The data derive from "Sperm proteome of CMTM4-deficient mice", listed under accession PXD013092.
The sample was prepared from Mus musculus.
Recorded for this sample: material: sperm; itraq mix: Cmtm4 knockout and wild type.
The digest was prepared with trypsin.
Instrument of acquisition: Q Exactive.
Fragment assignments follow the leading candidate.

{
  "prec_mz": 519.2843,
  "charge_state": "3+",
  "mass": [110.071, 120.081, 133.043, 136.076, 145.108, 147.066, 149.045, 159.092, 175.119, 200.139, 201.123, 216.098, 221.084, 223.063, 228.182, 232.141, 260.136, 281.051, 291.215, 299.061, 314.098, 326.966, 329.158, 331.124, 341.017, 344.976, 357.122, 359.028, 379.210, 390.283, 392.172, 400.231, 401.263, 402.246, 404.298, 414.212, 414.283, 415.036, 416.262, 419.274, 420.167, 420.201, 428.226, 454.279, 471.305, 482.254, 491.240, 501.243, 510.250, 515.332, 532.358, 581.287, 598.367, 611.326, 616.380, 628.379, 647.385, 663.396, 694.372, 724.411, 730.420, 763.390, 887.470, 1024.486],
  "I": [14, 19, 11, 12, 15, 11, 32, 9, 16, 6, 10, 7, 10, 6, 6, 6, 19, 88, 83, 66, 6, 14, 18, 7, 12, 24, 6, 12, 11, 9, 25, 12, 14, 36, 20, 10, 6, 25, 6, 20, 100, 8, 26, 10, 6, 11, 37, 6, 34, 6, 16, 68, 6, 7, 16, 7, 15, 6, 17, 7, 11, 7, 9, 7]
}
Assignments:
  291.22 y1
  581.29 b4
  402.25 y2-NH3
  510.25 b3
  419.27 y2
  120.08 immonium F
  694.37 b5
  532.36 y3
  647.39 y4
  145.11 tag ion
  401.26 y2-H2O
  482.25 a3
  379.21 b2
  331.12 SQD internal
  1024.49 b8
  763.39 b6-H2O
  232.14 b1
  515.33 y3-NH3
Rank 1: (itraq4)-SFMALSQDIQK(itraq4) (secure, 99%)
Modified residues: an iTRAQ 4-plex tag on the N-terminus and an iTRAQ 4-plex tag on K11
Calculated monoisotopic mass: 1554.8319 Da
Error: -0.6 ppm
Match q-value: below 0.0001
Residues the ladder does not order: S6-Q7